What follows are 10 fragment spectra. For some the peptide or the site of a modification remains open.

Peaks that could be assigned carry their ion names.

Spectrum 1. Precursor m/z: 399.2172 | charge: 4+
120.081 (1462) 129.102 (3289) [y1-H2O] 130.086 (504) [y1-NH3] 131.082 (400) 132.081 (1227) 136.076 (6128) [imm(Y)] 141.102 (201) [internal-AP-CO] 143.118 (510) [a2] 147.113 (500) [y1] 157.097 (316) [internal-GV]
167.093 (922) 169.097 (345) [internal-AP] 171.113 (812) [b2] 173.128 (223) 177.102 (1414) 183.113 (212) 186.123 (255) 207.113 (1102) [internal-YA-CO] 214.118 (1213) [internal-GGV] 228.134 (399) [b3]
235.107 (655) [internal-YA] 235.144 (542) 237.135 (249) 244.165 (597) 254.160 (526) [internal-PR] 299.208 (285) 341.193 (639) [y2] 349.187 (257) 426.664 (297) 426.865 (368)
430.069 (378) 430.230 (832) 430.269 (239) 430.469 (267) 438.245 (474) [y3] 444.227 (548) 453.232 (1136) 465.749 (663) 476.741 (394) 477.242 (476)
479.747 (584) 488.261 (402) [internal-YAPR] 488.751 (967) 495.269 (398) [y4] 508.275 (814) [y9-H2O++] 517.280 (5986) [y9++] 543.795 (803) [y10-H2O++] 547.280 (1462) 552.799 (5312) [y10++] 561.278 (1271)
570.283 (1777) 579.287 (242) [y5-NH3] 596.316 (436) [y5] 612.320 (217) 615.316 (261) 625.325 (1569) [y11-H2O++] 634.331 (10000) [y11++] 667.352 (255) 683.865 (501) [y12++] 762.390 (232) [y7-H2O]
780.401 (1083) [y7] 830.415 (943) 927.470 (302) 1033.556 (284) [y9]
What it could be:
1. LGGVYAPRPSTGPH(+57.02)K (good)
Modified residues: carbamidomethylation on H14 | Bond coverage: 11 of 14 | From protein: 40S ribosomal protein S4 (LOC113495374, A0A7E5VNH5)

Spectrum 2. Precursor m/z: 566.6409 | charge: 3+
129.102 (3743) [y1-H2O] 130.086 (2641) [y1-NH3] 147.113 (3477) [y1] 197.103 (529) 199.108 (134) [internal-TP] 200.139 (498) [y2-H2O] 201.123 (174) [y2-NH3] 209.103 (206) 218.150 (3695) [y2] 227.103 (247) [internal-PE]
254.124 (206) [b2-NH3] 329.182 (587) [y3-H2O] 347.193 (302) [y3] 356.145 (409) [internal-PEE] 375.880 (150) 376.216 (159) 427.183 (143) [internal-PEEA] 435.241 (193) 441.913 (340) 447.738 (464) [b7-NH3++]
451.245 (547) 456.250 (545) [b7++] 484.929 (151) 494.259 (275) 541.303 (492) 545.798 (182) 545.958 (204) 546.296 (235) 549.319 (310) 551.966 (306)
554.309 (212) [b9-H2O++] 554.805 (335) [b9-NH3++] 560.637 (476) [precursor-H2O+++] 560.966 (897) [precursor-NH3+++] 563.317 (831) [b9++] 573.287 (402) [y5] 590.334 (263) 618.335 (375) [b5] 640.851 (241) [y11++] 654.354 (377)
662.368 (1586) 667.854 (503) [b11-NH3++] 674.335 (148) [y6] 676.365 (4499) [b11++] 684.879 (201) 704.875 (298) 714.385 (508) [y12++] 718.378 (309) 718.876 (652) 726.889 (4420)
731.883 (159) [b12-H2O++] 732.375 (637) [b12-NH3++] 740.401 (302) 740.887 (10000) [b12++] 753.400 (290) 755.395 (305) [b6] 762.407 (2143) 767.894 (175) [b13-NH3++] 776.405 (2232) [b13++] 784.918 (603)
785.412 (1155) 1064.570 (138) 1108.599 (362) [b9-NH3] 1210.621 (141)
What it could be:
1. (+57.02)-GRFTVHRITPEEAK (fair)

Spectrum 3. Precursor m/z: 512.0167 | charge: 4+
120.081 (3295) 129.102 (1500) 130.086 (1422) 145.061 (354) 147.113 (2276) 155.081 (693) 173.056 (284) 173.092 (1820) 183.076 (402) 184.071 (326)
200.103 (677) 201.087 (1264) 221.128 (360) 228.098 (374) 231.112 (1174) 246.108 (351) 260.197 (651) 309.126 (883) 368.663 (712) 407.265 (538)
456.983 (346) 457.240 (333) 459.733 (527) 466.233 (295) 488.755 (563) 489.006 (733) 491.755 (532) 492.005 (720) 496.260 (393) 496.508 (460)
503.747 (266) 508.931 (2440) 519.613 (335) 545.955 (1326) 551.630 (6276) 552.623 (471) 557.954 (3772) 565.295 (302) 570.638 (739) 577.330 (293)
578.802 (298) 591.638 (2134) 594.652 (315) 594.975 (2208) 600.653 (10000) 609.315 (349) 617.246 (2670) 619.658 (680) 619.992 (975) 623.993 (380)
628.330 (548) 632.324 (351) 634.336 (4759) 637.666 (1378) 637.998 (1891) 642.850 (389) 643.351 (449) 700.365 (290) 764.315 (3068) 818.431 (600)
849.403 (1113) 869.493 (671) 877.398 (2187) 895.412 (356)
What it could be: no reliable match

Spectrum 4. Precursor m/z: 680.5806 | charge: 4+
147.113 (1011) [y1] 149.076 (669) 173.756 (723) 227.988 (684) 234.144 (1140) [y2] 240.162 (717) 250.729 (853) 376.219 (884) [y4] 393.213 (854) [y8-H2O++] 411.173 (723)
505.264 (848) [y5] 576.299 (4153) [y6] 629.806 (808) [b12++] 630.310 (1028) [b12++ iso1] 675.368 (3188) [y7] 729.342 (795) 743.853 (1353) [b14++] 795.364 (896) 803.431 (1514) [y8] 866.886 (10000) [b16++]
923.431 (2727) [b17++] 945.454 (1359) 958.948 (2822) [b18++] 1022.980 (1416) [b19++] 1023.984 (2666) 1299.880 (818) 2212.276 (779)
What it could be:
1. (+43.01)-TMGGGGRSRQVQPMMDLAQVAEAASK (speculative)

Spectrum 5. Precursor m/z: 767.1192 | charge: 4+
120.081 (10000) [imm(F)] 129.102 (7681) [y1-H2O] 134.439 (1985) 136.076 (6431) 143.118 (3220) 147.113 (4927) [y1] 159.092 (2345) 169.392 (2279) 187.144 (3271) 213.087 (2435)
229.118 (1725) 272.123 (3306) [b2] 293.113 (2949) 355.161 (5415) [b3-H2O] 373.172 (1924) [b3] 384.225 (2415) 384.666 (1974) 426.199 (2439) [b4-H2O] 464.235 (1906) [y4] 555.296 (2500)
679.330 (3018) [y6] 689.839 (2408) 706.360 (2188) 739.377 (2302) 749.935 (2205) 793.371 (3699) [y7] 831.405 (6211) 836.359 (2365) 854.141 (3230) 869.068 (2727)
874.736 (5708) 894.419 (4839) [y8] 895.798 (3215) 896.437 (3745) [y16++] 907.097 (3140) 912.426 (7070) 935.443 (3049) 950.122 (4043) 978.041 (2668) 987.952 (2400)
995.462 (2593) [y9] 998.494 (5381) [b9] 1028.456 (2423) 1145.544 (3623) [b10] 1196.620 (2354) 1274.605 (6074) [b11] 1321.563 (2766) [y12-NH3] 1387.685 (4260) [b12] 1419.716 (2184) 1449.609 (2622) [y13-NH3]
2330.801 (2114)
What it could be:
1. (+43.01)-DLTAPRATEFELLVQDNNTTNNTSTEK (speculative)

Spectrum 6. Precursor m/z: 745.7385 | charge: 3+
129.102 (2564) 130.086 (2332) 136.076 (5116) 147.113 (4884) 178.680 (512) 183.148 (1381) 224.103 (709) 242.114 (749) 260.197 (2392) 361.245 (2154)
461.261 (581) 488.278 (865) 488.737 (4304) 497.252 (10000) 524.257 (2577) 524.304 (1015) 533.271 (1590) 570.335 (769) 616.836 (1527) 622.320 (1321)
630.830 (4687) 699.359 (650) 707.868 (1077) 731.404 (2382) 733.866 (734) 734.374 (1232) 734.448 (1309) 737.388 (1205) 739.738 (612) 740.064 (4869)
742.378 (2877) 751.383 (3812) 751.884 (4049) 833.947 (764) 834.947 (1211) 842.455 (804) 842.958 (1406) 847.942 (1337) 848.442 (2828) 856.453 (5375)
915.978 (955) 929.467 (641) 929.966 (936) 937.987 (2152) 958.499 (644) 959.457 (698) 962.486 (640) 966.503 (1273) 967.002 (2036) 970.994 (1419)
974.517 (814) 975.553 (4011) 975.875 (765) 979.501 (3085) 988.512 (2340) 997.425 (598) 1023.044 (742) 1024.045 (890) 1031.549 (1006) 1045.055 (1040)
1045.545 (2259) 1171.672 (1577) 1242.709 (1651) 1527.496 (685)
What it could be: no peptide assigned

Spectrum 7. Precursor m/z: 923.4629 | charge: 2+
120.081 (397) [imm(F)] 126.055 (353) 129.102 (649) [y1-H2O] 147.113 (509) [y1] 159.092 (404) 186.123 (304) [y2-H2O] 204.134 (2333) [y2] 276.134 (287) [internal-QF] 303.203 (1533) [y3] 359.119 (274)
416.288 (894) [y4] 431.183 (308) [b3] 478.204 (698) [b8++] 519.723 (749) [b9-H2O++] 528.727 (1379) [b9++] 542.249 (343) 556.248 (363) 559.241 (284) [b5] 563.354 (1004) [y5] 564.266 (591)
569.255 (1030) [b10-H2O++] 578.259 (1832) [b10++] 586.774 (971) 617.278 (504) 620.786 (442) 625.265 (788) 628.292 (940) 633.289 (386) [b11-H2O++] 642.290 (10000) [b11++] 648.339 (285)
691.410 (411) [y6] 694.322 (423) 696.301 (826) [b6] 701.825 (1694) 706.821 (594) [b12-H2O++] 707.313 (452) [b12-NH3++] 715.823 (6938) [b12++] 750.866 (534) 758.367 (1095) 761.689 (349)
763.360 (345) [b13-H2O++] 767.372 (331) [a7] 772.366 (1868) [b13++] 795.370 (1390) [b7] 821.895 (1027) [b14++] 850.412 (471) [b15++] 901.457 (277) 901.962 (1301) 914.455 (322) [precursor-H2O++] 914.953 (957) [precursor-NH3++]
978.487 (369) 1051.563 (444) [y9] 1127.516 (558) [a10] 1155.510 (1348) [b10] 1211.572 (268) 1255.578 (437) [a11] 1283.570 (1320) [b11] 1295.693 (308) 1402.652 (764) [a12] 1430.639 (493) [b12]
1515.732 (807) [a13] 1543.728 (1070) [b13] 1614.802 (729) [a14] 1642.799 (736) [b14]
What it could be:
1. (+43.01)-AC(+57.02)RAGHVC(+57.02)TVQFLVGK (fair)

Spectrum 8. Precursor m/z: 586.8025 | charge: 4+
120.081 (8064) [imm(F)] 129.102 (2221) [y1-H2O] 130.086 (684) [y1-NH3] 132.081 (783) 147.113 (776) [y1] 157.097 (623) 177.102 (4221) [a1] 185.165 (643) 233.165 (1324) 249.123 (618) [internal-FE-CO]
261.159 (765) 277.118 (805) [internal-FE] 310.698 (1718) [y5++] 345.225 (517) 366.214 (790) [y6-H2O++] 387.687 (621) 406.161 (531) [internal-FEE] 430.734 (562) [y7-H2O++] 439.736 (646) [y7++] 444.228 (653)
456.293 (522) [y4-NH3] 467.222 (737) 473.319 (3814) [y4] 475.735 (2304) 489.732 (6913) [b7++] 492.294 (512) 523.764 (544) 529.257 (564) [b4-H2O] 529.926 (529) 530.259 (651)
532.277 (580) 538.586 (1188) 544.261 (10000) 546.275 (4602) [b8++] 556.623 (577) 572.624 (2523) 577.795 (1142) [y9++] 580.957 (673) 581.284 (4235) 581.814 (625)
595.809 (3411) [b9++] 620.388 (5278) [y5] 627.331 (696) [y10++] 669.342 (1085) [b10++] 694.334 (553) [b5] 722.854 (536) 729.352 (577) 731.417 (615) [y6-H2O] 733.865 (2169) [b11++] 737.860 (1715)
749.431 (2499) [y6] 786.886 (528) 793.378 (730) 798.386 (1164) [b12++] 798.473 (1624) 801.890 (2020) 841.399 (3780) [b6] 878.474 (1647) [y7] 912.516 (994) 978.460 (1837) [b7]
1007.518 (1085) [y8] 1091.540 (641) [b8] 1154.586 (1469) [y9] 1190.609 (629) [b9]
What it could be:
1. (+57.02)-FDARFFHLVFEEEFGRIK (fair)

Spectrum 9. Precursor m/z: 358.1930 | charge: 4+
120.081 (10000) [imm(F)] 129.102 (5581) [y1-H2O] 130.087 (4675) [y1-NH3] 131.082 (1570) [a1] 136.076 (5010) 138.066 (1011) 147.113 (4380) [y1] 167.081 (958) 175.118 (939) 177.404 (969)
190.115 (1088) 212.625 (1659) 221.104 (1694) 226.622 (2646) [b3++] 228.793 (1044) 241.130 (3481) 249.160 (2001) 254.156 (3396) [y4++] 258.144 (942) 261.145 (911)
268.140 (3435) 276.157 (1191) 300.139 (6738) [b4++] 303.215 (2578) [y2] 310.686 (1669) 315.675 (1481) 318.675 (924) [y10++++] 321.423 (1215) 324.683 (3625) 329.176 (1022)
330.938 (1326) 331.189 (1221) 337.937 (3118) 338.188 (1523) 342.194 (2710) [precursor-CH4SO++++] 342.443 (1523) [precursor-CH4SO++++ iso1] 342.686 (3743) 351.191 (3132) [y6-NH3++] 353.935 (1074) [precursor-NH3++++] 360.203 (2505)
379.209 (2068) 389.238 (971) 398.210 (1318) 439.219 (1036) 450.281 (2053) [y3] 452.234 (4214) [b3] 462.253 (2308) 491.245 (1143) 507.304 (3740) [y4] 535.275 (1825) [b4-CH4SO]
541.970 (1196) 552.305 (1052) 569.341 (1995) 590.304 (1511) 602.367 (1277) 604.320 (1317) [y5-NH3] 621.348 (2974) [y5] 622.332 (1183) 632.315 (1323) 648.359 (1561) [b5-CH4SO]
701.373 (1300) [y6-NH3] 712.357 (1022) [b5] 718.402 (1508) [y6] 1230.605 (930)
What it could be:
1. (+57.02)-TRHM(+15.99)LPNGFRK (tentative)
2. TRH(+57.02)M(+15.99)LPNGFRK (speculative)

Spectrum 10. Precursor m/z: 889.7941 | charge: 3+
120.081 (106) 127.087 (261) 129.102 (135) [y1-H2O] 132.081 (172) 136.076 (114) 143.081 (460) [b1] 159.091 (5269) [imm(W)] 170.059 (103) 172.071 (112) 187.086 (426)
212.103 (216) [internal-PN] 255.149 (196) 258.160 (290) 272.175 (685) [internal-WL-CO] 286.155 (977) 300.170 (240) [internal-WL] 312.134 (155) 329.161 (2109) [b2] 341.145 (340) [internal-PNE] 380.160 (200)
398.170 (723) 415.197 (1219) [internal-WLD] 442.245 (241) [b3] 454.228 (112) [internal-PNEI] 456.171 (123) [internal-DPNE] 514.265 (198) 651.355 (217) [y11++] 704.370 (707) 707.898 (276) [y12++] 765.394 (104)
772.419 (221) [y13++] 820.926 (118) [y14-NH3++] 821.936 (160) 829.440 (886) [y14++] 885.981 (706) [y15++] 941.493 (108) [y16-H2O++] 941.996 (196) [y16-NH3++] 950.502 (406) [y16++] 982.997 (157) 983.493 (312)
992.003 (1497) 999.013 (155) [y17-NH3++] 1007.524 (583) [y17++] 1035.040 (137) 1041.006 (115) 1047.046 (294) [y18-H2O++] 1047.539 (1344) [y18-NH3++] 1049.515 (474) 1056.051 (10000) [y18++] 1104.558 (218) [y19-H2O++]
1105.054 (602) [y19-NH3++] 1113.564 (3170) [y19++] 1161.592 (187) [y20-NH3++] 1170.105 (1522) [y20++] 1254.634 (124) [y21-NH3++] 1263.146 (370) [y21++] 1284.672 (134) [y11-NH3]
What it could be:
1. (+43.01)-VWLDPNEINEIANTNSRQNIRK (fair)

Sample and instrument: The sample material stems from Trichoplusia ni. Sample details: strain: High Five cells; material: purified recombinant human UBR4/KCMF1/CALM1 complex with copurified insect proteins; extract: HisTrap affinity and size-exclusion purification. Peptides were produced with trypsin as the protease. MS instrument: Orbitrap Exploris 480 | fragmentation: HCD.